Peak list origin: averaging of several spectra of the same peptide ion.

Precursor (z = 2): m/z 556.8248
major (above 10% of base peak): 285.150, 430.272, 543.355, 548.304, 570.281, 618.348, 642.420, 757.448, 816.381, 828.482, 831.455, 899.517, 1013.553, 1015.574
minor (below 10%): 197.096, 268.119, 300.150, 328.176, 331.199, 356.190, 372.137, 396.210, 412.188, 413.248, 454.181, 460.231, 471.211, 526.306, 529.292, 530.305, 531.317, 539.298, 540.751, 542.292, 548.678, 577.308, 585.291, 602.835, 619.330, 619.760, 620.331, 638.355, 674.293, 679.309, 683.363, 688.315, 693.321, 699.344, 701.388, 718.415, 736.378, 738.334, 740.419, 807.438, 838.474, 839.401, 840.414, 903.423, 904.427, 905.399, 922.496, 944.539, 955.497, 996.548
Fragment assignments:
- b3, 285.150
- y3, 331.199
- b4, 356.190
- y4-17, 413.248
- y4, 430.272
- b5-17, 454.181
- b5, 471.211
- a6, 542.292
- y5, 543.355
- precursor-17^2, 548.304
- b6, 570.281
- y6, 642.420
- b7, 683.363
- y7-17, 740.419
- y7, 757.448
- y8, 828.482
- y9, 899.517
- y10-17, 996.548
- y10, 1013.553
Top hit: VNAADVLVGVR
Reliability: confident, 99%
Modifications: none
Elemental formula: C48H85N15O15
Explained intensity: 61%

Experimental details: This one is from Zea mays. Dissociation method: CID.